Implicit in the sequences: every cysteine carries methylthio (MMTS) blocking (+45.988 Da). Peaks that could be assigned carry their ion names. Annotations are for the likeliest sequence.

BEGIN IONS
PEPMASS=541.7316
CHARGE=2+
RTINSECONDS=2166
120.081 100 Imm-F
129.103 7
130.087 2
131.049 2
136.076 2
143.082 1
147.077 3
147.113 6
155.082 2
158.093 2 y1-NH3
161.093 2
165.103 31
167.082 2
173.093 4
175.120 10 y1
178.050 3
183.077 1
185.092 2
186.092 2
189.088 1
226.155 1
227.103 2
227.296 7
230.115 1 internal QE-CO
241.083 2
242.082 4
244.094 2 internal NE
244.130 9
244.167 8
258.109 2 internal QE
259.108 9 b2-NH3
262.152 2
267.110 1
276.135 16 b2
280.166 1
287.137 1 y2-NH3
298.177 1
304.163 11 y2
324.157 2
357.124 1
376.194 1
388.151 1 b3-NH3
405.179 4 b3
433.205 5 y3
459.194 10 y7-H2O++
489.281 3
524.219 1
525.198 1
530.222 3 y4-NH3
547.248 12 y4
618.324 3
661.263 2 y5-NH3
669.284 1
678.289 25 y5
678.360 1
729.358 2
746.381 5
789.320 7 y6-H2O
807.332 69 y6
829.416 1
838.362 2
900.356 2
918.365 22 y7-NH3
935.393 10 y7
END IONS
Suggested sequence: FQEMNEER
Estimated probability: 0.99
Modifications: none; Molecular formula: C44H67N13O17S; Calculated mass: 1081.4499 Da; Matched intensity: 69%; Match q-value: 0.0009; Neutral mass: 1081.449 Da; Residues whose order the peaks leave open: none

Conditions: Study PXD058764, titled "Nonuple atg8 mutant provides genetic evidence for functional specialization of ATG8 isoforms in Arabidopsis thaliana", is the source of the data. In terms of species, the sample is from Arabidopsis thaliana. Experimental condition: strain: Col-0; material: seedlings, 7-day-old; extract: streptavidin pull-down of biotinylated proteins, on-bead trypsin digest. Proteins were cut into peptides with trypsin. Fragmentation by HCD; spectra measured on Orbitrap Exploris 480.